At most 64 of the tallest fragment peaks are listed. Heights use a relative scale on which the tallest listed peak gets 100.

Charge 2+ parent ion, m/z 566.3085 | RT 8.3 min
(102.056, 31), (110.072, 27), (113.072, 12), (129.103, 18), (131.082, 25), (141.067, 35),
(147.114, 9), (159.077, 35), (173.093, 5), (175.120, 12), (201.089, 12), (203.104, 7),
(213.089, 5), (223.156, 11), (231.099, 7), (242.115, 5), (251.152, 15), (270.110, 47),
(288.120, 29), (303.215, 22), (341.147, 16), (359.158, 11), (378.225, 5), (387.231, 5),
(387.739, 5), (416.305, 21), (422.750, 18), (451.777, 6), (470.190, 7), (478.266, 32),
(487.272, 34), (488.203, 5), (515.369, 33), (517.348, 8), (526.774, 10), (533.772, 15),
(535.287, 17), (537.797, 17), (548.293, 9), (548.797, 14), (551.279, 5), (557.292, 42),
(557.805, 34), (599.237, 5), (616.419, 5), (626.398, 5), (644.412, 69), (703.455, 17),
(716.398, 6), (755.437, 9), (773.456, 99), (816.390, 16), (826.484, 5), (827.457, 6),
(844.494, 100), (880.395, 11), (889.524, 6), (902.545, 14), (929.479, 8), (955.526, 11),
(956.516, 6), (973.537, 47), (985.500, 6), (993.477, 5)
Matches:
* GTEAEEVIRK 0.99
Precursor error: +8.2 ppm
Explained intensity: 69%
Source protein: Guanylate kinase (gmk, A0A8S0VYA9)
Residues: 150-159
Protein's organism: Acididesulfobacillus acetoxydans
Order not shown by the fragments: none
Ion assignments:
(102.056, 31) (imm E), (110.072, 27) (unknown), (113.072, 12) (unknown), (129.103, 18) (y1-H2O), (131.082, 25) (a2), (141.067, 35) (b2-H2O),
(147.114, 9) (y1), (159.077, 35) (b2), (173.093, 5) (internal EA-CO), (175.120, 12) (unknown), (201.089, 12) (internal EA), (203.104, 7) (unknown),
(213.089, 5) (unknown), (223.156, 11) (unknown), (231.099, 7) (unknown), (242.115, 5) (unknown), (251.152, 15) (unknown), (270.110, 47) (b3-H2O),
(288.120, 29) (b3), (303.215, 22) (y2), (341.147, 16) (b4-H2O), (359.158, 11) (b4), (378.225, 5) (y6-H2O++), (387.231, 5) (y6++),
(387.739, 5) (unknown), (416.305, 21) (y3), (422.750, 18) (y7++), (451.777, 6) (unknown), (470.190, 7) (b5-H2O), (478.266, 32) (y8-H2O++),
(487.272, 34) (y8++), (488.203, 5) (b5), (515.369, 33) (y4), (517.348, 8) (unknown), (526.774, 10) (unknown), (533.772, 15) (unknown),
(535.287, 17) (unknown), (537.797, 17) (y9++), (548.293, 9) (unknown), (548.797, 14) (unknown), (551.279, 5) (unknown), (557.292, 42) (unknown),
(557.805, 34) (unknown), (599.237, 5) (b6-H2O), (616.419, 5) (unknown), (626.398, 5) (y5-H2O), (644.412, 69) (y5), (703.455, 17) (unknown),
(716.398, 6) (unknown), (755.437, 9) (unknown), (773.456, 99) (y6), (816.390, 16) (unknown), (826.484, 5) (y7-H2O), (827.457, 6) (unknown),
(844.494, 100) (y7), (880.395, 11) (unknown), (889.524, 6) (unknown), (902.545, 14) (unknown), (929.479, 8) (unknown), (955.526, 11) (y8-H2O),
(956.516, 6) (y8-NH3), (973.537, 47) (y8), (985.500, 6) (b9), (993.477, 5) (unknown)
Apparently also in the isolation window: ETGAASVTLKR [z=2] - 175.120 = y1, 231.099 = b2, 517.348 = y4, 616.419 = y5, 703.455 = y6, 902.545 = y9

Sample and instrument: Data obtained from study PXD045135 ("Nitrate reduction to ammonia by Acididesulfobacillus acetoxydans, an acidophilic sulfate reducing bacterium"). This sample is of Acididesulfobacillus acetoxydans origin. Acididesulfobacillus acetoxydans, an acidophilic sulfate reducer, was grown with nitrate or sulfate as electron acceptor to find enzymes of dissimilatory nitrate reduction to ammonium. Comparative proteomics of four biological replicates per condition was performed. Sample conditions: strain: DSM 29876; material: cells; medium: anoxic basal medium with glycerol and yeast extract; time: mid-exponential phase; treatment: sulfate as electron acceptor (20 mM sulfate). Digest: trypsin. Acquisition details: instrument Orbitrap Exploris 480, fragmentation HCD.